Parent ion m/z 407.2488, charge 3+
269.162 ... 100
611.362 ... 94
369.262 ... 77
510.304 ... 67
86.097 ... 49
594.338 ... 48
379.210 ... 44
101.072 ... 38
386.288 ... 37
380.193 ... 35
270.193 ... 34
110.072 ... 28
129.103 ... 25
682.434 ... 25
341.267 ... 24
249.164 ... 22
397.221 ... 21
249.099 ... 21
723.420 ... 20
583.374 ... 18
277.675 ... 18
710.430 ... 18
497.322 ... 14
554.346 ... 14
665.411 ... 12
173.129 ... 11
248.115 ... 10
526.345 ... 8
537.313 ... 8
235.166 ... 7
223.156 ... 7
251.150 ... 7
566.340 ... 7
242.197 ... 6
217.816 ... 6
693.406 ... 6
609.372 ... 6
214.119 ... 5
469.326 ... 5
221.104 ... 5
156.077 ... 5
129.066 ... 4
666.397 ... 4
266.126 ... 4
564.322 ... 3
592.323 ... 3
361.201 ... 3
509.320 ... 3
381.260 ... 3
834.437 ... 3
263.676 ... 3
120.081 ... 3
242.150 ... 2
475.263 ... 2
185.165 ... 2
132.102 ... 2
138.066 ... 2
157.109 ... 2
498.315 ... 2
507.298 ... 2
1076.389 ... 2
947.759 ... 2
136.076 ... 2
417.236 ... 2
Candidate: RLVQGGVIQHI
Conf.: secure
Elemental formula: C54H94N18O14 | Calculated monoisotopic mass: 1218.7197 Da | Matched intensity: 80% | Backbone bonds with an ion: 9 of 10 | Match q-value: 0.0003 | Species: Homo sapiens | Observed mass: 1218.725 Da
Identified fragments:
m/z 86.097: Imm-L/I
m/z 101.072: Imm-Q
m/z 110.072: Imm-H
m/z 132.102: y1
m/z 214.119: GGV internal
m/z 242.150: IQ internal
m/z 242.197: a2
m/z 249.164: b4 2+
m/z 251.150: y2-H2O
m/z 266.126: QH internal
m/z 269.162: y2
m/z 270.193: b2
m/z 277.675: b5 2+
m/z 341.267: a3
m/z 369.262: b3
m/z 379.210: y3-H2O
m/z 380.193: y3-NH3
m/z 397.221: y3
m/z 469.326: a4
m/z 497.322: b4
m/z 510.304: y4
m/z 526.345: a5
m/z 537.313: b5-NH3
m/z 554.346: b5
m/z 594.338: b6-NH3
m/z 609.372: y5
m/z 611.362: b6
m/z 666.397: y6
m/z 682.434: a7
m/z 693.406: b7-NH3
m/z 710.430: b7
m/z 723.420: y7

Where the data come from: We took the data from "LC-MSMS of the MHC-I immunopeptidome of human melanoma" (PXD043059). The sample originates from Homo sapiens. Experimental condition: extract: MHC class I immunoprecipitated peptides. These peptides were analyzed without prior protease digestion. The instrument used was orbitrap.